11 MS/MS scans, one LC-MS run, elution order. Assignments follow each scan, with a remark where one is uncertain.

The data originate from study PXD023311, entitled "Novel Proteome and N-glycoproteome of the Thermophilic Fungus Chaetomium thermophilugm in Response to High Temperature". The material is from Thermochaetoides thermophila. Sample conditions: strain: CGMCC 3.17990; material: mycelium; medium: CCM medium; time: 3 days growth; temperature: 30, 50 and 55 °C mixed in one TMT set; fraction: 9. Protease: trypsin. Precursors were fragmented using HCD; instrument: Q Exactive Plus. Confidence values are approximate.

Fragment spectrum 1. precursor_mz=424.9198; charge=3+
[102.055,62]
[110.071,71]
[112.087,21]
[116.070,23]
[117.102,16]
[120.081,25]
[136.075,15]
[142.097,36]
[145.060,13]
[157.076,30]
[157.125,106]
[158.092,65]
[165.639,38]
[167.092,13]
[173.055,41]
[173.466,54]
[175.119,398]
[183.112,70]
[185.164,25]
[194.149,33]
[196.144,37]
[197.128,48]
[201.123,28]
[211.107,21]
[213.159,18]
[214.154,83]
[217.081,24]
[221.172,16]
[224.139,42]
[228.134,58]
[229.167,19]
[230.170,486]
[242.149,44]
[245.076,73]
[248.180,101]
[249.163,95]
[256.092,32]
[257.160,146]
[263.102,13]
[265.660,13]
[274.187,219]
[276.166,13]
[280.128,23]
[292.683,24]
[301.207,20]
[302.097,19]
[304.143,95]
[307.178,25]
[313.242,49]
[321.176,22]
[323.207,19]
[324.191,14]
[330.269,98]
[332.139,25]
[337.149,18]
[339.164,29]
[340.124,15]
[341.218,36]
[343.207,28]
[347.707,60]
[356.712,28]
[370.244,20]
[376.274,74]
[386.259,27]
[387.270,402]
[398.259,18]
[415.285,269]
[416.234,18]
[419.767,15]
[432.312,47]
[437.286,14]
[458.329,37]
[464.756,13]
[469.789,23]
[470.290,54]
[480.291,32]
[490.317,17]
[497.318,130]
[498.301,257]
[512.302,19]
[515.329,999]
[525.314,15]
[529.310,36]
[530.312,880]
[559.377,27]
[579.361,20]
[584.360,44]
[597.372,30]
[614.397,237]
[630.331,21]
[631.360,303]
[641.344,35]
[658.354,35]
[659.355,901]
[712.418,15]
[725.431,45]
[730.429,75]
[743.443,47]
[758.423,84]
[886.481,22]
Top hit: K(tmt)GDEVQIVR
Certainty: 0.95
Error: -1.9 ppm; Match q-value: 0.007
Explained peaks:
y1	175.119
y2	274.187
y3	387.270
y4	515.329
y5	614.397
y6	743.443
b2	415.285
b3	530.312
b3^2+	265.660
b4	659.355
b5	758.423
b6	886.481
y1-NH3	158.092
y2-NH3	257.160
y3-NH3	370.244
y4-H2O	497.318
y4-NH3	498.301
y5-NH3	597.372
y6-H2O	725.431
b2-NH3	398.259
b3-H2O	512.302
b4-H2O	641.344
b4-H2O^2+	321.176
a1	330.269
a4	631.360
a5	730.429
internal GD-CO	145.060
internal GD	173.055
internal IV-CO	185.164
internal IV	213.159
internal QI-CO	214.154
internal DE-CO	217.081
internal VQ	228.134
internal QI	242.149
internal DE	245.076
internal GDE	302.097
internal VQI	341.218
imm(E)	102.055
imm(R-NH3)	112.087
cleaved tag	230.170

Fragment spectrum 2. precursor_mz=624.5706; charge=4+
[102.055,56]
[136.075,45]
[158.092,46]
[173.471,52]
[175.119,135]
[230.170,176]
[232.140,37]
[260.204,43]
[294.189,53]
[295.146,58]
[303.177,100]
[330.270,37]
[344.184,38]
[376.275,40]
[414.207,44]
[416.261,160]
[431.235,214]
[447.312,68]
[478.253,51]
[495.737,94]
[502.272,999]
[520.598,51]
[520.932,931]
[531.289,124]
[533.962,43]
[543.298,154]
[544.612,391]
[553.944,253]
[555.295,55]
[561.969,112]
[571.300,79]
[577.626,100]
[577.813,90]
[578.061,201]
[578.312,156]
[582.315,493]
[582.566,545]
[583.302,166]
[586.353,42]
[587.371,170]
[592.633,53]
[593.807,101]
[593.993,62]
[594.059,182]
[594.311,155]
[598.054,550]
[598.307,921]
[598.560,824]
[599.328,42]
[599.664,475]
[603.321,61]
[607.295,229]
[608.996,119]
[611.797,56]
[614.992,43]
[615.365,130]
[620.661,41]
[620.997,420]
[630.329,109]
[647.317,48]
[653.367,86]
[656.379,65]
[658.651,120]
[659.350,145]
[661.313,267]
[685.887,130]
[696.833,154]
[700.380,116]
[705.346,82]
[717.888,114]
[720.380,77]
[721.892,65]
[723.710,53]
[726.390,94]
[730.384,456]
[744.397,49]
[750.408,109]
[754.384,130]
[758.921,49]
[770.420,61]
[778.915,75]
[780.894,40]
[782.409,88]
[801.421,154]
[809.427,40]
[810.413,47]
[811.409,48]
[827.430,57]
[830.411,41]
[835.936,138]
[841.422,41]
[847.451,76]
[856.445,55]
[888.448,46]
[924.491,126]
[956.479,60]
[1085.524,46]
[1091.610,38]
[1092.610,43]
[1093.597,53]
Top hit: (tmt)-M(ox)TEINNK(tmt)EEM(cam)ELAQAGR
Certainty: 0.50
Alternatives: (tmt)-M(ox)TEINNK(tmt)EEME(cam)LAQAGR (0.15)
Explained peaks, taking the likeliest candidate:
y1	175.119
y2	232.140
y3	303.177
y4	431.235
y5	502.272
y7	744.397
y13^2+	888.448
y13^3+	592.633
y14^3+	630.329
b2	478.253
b3	607.295
b4	720.380
b7^2+	653.367
b8^2+	717.888
b9^2+	782.409
y1-NH3	158.092
y4-NH3	414.207
y7-H2O	726.390
b3-CH4SO	543.298
b4-CH4SO	656.379
b5-CH4SO	770.420
imm(E)	102.055
cleaved tag	230.170

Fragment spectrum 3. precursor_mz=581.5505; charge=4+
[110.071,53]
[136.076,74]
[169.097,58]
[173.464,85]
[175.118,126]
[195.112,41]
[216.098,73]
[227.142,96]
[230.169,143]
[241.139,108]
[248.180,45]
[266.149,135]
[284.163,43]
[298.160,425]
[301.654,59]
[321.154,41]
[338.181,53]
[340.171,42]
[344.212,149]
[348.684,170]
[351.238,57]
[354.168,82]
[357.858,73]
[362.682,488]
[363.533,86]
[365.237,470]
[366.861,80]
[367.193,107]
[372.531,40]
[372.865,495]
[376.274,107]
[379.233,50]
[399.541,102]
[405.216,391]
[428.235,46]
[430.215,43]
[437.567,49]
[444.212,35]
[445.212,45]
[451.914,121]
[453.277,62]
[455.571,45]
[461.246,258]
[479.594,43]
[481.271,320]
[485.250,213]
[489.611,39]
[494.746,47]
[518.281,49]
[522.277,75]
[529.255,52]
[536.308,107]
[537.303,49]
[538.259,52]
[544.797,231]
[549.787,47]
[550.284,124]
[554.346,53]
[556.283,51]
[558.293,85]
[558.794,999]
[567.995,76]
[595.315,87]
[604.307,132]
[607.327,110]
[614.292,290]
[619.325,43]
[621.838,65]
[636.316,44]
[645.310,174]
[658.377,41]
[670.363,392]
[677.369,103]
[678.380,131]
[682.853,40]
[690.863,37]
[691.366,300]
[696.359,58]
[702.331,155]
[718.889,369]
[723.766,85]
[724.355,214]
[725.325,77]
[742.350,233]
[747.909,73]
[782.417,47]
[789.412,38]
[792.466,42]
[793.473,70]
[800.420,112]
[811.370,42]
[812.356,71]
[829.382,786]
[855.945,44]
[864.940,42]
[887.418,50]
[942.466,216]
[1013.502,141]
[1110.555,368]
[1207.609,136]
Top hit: (tmt)-GFGHTC(cam)VSVDNIQAAC(cam)K(tmt) at M+1
Certainty: 0.65
Explained peaks:
y1	376.274
y2	536.308
y4	678.380
b6^2+	445.212
b7^2+	494.746
b8^2+	538.259
b10^2+	645.310
b11^2+	702.331
y5-NH3	789.412
b8-H2O^2+	529.255
imm(H)	110.071
cleaved tag	230.169

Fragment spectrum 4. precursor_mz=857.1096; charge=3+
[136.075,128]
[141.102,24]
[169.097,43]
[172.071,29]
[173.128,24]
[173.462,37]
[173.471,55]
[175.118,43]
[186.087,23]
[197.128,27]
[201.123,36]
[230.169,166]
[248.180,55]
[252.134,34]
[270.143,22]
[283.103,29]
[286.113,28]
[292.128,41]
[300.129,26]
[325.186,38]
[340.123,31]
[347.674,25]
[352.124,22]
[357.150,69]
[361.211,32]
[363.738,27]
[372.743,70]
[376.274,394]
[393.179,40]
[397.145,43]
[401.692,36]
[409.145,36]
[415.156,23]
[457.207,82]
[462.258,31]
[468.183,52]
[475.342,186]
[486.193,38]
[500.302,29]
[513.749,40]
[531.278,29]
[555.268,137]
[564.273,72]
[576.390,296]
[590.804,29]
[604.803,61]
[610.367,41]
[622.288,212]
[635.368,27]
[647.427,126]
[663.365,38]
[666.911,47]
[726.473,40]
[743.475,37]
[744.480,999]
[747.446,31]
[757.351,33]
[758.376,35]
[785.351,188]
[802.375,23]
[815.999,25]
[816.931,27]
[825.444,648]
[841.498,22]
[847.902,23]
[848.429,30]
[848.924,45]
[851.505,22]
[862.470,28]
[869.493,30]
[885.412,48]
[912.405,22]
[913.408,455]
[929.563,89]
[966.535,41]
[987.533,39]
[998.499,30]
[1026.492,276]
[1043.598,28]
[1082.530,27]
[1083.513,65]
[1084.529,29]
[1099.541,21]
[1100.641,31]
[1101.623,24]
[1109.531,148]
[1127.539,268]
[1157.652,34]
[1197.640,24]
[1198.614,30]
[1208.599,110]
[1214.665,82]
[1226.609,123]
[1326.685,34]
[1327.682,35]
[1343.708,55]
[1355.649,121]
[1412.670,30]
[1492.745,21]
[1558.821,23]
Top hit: (tmt)-MTC(cam)YQLTVEGGGNANPATVK(tmt)
Certainty: 0.99
Error: -0.5 ppm; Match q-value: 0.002; Specificity: one end was not made by the enzyme
Explained peaks:
y1	376.274
y2	475.342
y3	576.390
y4	647.427
y5	744.480
y5^2+	372.743
y7	929.563
y8	1043.598
y10	1157.652
y11	1214.665
y12	1343.708
b1	361.211
b2	462.258
b3	622.288
b4	785.351
b5	913.408
b6	1026.492
b7	1127.539
b8	1226.609
b9	1355.649
b10	1412.670
y5-H2O	726.473
y5-H2O^2+	363.738
y6-NH3	841.498
y11-NH3	1197.640
y12-NH3	1326.685
b7-H2O	1109.531
b8-H2O	1208.599
a4	757.351
a5	885.412
a6	998.499
a7	1099.541
a8	1198.614
internal PA-CO	141.102
internal PA	169.097
internal GN	172.071
internal TV-CO	173.128
internal NA	186.087
internal TV	201.123
internal PAT-H2O	252.134
internal PAT	270.143
internal GGGN	286.113
internal YQ	292.128
internal NAN	300.129
internal GNAN	357.150
imm(Y)	136.075
cleaved tag	230.169
y12-NH3 isotope	1327.682

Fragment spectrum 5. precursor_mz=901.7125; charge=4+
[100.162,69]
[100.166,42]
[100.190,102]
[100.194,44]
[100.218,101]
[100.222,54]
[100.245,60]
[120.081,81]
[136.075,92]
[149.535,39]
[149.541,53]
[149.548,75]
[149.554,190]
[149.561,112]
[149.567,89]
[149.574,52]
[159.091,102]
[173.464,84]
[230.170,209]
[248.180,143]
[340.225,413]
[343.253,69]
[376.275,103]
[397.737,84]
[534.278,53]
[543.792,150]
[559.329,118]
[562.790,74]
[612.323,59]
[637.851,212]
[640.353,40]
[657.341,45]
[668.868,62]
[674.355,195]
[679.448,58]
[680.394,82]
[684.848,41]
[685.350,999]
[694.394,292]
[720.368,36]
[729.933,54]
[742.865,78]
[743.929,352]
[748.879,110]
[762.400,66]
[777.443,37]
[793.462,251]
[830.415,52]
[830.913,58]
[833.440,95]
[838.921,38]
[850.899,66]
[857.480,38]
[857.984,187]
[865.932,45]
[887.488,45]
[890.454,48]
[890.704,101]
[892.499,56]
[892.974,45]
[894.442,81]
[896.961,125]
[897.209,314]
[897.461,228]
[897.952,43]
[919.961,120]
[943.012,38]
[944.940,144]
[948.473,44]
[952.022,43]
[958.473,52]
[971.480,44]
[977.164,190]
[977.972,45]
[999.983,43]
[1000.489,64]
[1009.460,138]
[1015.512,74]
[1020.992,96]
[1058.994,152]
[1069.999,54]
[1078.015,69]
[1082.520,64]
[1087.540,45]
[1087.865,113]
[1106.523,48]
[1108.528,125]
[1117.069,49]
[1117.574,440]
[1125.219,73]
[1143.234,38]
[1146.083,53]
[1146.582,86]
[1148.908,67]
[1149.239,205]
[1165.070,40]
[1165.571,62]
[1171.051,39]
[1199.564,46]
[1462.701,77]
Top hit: (tmt)-LTDDNK(tmt)EIVVESTSEDGPEYEDFRK(tmt) at M+1
Certainty: 0.99
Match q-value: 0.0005
Explained peaks:
y1	376.275
y3	679.448
y3^2+	340.225
y4^2+	397.737
y6^2+	543.792
y9^2+	685.350
y10^2+	742.865
y12^2+	850.899
y14^2+	944.940
y15^2+	1009.460
y16^2+	1058.994
y17^2+	1108.528
y18^2+	1165.070
y21^3+	977.164
y22^3+	1015.512
y24^3+	1087.540
b1	343.253
b3	559.329
b4	674.355
b7^2+	637.851
b8^2+	694.394
b9^2+	743.929
b10^2+	793.462
b11^2+	857.984
b13^2+	952.022
b16^2+	1117.574
b17^2+	1146.083
b22^2+	1462.701
y4-NH3	777.443
b12-H2O^2+	892.499
b13-H2O^2+	943.012
p-H2O^4+	896.961
p-NH3^4+	897.209
imm(F)	120.081
imm(Y)	136.075
cleaved tag	230.170
p-NH3^4+ isotope	897.461
b17^2+ isotope	1146.582
y18^2+ isotope	1165.571

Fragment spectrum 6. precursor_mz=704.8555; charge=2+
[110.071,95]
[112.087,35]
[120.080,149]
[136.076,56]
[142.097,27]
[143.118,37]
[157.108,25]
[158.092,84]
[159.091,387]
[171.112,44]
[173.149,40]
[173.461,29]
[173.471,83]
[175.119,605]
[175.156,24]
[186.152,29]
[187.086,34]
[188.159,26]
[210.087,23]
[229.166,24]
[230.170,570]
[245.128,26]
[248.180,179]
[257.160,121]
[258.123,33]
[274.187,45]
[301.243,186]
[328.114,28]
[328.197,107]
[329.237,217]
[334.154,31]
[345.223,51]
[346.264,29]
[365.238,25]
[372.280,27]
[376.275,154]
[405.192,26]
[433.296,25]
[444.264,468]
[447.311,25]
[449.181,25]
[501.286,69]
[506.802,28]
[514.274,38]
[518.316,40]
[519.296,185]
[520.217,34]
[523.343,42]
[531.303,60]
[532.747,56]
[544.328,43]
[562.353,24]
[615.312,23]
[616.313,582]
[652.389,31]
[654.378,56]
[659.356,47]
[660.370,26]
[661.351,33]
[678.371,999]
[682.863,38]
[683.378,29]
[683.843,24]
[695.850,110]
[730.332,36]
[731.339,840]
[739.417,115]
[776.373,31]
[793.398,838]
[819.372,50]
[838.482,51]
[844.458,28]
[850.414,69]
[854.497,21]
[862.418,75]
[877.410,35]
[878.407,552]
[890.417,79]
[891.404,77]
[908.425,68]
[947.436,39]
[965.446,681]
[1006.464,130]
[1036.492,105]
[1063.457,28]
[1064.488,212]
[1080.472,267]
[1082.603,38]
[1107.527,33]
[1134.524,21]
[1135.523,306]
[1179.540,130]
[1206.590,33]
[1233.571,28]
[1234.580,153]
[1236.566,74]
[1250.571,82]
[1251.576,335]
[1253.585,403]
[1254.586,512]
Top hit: (tmt)-VDGN(deam)DFWAVR
Certainty: 0.99
Error: -1.5 ppm; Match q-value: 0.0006
Explained peaks:
y1	175.119
y2	274.187
y3	345.223
y4	531.303
y5	678.371
y6	793.398
y7	908.425
y8	965.446
y9	1080.472
b1	329.237
b2	444.264
b3	501.286
b4	616.313
b5	731.339
b6	878.407
b7	1064.488
b8	1135.523
b9	1234.580
y1-H2O	157.108
y1-NH3	158.092
y2-NH3	257.160
y3-NH3	328.197
y4-NH3	514.274
y6-NH3	776.373
y7-H2O	890.417
y7-NH3	891.404
y8-H2O	947.436
a1	301.243
a6	850.414
a7	1036.492
a8	1107.527
a9	1206.590
p-H2O^2+	695.850
internal AV-CO	143.118
internal AV	171.112
internal WA	258.123
internal FW	334.154
internal FWA	405.192
internal DFW	449.181
internal DFWA	520.217
imm(R-NH3)	112.087
imm(F)	120.080
imm(W)	159.091
cleaved tag	230.170

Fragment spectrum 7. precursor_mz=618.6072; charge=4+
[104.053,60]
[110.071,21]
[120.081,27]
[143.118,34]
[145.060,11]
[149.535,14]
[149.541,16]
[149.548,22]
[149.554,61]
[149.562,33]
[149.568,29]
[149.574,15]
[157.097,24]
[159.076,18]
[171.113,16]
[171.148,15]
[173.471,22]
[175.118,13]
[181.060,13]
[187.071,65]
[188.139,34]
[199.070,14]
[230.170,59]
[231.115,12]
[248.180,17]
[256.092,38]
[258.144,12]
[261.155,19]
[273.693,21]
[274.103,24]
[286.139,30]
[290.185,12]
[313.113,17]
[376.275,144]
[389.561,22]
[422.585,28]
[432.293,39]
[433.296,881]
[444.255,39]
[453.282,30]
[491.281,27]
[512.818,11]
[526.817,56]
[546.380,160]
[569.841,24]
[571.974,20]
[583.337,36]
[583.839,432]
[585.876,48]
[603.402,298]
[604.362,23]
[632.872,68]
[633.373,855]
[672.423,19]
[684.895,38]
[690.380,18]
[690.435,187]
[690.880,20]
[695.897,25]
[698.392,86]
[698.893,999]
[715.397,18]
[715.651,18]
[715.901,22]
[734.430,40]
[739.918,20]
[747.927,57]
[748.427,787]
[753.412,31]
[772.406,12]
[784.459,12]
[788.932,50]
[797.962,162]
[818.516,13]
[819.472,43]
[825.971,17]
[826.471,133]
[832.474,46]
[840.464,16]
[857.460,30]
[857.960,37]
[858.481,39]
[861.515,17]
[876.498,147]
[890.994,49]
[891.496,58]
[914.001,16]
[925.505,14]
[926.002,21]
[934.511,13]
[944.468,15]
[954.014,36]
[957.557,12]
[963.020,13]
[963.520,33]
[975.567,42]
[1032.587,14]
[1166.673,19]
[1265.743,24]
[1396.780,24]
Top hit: (tmt)-K(tmt)GFNFNVMVVGESGLGK(tmt) at M+1
Certainty: 0.99
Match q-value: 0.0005
Explained peaks:
y1	376.275
y2	433.296
y3	546.380
y3^2+	273.693
y4	603.402
y5	690.435
y6	819.472
y7	876.498
y8	975.567
b4^2+	453.282
b5^2+	526.817
b6	1166.673
b6^2+	583.839
b7	1265.743
b7^2+	633.373
b8	1396.780
b8^2+	698.893
b9^2+	748.427
b10^2+	797.962
b11^2+	826.471
b12^2+	890.994
b13^2+	934.511
b14^2+	963.020
y5-H2O	672.423
y7-H2O	858.481
y8-H2O	957.557
b8-NH3^2+	690.380
b9-NH3^2+	739.918
b13-H2O^2+	925.505
b13-NH3^2+	926.002
b14-H2O^2+	954.014
internal GL-CO	143.118
internal SG	145.060
internal VG	157.097
internal GE-CO	159.076
internal GL	171.113
internal GE	187.071
internal VM	231.115
internal GES-H2O	256.092
internal SGL	258.144
internal GES	274.103
internal VGE	286.139
imm(M)	104.053
imm(F)	120.081
cleaved tag	230.170
b8-NH3^2+ isotope	690.880
b12^2+ isotope	891.496
b14^2+ isotope	963.520

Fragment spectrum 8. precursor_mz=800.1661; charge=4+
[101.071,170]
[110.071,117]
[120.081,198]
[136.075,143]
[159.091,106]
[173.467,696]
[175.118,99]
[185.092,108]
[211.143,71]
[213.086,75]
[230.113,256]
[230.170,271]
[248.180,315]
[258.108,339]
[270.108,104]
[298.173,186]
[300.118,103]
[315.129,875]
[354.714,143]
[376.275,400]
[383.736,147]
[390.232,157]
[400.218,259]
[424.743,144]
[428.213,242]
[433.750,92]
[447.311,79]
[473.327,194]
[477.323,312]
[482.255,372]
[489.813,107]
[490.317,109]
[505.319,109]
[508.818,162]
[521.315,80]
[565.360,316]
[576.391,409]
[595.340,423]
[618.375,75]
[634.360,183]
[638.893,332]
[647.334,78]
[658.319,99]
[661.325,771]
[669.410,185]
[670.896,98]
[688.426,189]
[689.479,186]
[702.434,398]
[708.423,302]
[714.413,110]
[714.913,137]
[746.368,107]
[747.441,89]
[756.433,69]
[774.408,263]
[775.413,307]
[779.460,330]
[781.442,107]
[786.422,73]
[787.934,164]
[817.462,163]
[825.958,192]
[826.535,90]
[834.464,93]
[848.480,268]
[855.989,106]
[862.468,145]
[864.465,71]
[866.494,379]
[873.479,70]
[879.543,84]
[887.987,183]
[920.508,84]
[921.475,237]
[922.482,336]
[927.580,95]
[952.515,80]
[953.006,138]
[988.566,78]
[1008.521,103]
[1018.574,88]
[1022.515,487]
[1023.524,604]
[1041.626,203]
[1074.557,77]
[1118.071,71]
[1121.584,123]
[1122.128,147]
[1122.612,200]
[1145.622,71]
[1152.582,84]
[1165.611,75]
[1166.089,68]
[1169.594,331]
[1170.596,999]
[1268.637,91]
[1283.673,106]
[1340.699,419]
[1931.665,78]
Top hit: (tmt)-DHILASPSDQESLM(ox)SWINTHLVTK(tmt) at M+1
Certainty: 0.70
Alternatives: (tmt)-DHILASPSDQ(deam)ESLM(ox)SWINTHLVTK(tmt) (0.20)
Explained peaks, taking the likeliest candidate:
y1	376.275
y2	477.323
y3	576.391
y4	689.479
y5	826.535
y6	927.580
y7	1041.626
y7^2+	521.315
y9^2+	670.896
y10^2+	714.413
y11^2+	787.934
y13^2+	887.987
y14^2+	952.515
y18^2+	1166.089
b2	482.255
b3	595.340
b3^2+	298.173
b4	708.423
b4^2+	354.714
b5	779.460
b5^2+	390.232
b6	866.494
b6^2+	433.750
b9	1165.611
b10^2+	647.334
y13-CH4SO^2+	855.989
y14-CH4SO^2+	920.508
b6-H2O	848.480
b6-H2O^2+	424.743
b12-H2O^2+	746.368
internal PSD	300.118
imm(Q)	101.071
imm(H)	110.071
imm(W)	159.091
cleaved tag	230.170
y10^2+ isotope	714.913

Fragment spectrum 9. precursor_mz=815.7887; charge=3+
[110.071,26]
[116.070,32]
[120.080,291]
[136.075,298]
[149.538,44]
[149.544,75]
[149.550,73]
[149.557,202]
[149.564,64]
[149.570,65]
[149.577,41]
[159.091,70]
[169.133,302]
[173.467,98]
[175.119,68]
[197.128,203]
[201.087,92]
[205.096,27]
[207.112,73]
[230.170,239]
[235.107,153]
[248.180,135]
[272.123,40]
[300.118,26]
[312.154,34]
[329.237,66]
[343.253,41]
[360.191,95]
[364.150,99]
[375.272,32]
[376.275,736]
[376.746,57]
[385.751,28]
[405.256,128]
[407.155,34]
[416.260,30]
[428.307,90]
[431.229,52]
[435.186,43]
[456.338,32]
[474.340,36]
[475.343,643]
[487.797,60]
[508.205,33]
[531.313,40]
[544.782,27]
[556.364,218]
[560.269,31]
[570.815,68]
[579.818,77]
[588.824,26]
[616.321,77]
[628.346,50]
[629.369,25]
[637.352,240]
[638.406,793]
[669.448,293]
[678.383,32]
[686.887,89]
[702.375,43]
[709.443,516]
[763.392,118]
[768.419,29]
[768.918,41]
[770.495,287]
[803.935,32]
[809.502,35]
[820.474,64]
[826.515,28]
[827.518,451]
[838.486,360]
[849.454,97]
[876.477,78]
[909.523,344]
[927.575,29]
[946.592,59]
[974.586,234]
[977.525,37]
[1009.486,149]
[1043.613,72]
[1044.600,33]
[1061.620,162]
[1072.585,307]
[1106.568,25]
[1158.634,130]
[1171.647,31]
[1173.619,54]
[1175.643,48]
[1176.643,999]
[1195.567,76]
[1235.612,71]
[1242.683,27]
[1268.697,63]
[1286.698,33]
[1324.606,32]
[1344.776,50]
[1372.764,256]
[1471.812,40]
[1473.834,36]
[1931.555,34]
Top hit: (tmt)-VVQLTGFSDPVYAEAYVK(tmt) at M+1
Certainty: 0.99
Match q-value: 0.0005
Explained peaks:
y1	376.275
y2	475.343
y3	638.406
y4	709.443
y5	838.486
y6	909.523
y7	1072.585
y8	1171.647
y9	1268.697
b1	329.237
b2	428.307
b3	556.364
b4	669.448
b5	770.495
b6	827.518
b7	974.586
b8	1061.620
b9	1176.643
b11	1372.764
y5-H2O	820.474
b6-H2O	809.502
b8-H2O	1043.613
b8-NH3	1044.600
b9-H2O	1158.634
a7	946.592
a11	1344.776
internal PV-CO	169.133
internal PV	197.128
internal AE	201.087
internal GF	205.096
internal FS-CO	207.112
internal FS	235.107
internal AEA	272.123
internal SDP	300.118
internal DPV	312.154
internal PVY	360.191
internal YAE	364.150
internal GFSD	407.155
internal PVYA	431.229
internal YAEA	435.186
internal PVYAE	560.269
imm(F)	120.080
imm(Y)	136.075
cleaved tag	230.170

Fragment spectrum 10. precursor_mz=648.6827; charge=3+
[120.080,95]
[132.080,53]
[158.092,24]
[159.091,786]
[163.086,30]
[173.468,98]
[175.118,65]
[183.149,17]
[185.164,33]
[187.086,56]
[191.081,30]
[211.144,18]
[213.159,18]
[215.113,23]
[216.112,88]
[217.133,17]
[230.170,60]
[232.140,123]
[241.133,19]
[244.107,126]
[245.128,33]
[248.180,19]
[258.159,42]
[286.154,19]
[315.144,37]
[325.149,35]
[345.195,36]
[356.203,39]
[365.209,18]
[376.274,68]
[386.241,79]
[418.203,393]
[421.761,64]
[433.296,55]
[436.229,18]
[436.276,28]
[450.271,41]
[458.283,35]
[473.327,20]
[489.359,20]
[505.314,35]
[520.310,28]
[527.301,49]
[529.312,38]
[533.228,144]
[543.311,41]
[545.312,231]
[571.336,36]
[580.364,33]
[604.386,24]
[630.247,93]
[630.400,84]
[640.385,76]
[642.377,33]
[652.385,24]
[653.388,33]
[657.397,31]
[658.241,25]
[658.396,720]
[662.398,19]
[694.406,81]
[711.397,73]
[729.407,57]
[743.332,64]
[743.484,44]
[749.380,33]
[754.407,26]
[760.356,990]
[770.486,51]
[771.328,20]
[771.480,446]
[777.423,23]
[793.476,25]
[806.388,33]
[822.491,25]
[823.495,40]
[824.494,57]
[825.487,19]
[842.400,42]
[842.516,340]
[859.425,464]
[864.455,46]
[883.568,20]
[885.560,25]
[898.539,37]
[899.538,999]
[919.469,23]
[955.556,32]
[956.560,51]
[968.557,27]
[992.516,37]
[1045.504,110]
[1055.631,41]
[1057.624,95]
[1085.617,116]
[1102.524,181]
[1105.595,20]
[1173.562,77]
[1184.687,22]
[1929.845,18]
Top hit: (tmt)-DLSLLAGWVLNN(deam)GEGR
Certainty: 0.99
Error: -2.7 ppm; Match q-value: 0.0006
Explained peaks:
y1	175.118
y2	232.140
y4	418.203
y5	533.228
y7	760.356
y8	859.425
y9	1045.504
y10	1102.524
y11	1173.562
b1	345.195
b2	458.283
b3	545.312
b4	658.396
b5	771.480
b6	842.516
b7	899.538
b8	1085.617
b9	1184.687
y1-NH3	158.092
y2-NH3	215.113
y6-NH3	630.247
y7-NH3	743.332
y8-NH3	842.400
b3-H2O	527.301
b4-H2O	640.385
a4	630.400
a5	743.484
a8	1057.624
internal VL-CO	185.164
internal VL	213.159
internal GW-CO	216.112
internal GW	244.107
internal WV-CO	258.159
internal WV	286.154
internal AGW	315.144
imm(W)	159.091
cleaved tag	230.170

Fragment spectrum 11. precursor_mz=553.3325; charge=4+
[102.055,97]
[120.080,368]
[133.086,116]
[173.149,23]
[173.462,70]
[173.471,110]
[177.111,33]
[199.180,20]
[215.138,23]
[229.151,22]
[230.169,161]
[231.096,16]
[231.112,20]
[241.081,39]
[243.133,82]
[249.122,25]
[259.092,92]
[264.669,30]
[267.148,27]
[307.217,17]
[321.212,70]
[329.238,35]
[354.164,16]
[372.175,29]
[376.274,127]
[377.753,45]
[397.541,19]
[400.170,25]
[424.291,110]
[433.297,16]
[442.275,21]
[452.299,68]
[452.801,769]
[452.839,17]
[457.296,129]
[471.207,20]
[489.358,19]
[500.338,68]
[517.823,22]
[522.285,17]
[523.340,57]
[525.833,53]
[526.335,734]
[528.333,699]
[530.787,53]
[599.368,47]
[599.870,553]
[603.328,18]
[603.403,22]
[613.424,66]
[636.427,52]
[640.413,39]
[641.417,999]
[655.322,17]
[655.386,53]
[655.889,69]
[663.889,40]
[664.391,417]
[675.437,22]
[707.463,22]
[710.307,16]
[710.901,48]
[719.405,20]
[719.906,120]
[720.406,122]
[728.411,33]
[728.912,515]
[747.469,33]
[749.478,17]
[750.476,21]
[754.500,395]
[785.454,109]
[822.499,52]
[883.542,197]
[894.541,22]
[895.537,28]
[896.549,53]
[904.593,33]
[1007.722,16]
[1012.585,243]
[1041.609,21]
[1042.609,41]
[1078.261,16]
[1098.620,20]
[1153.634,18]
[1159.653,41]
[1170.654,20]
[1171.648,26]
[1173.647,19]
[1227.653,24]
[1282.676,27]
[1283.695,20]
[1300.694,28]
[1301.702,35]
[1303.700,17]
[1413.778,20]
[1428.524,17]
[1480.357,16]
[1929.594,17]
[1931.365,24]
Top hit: unknown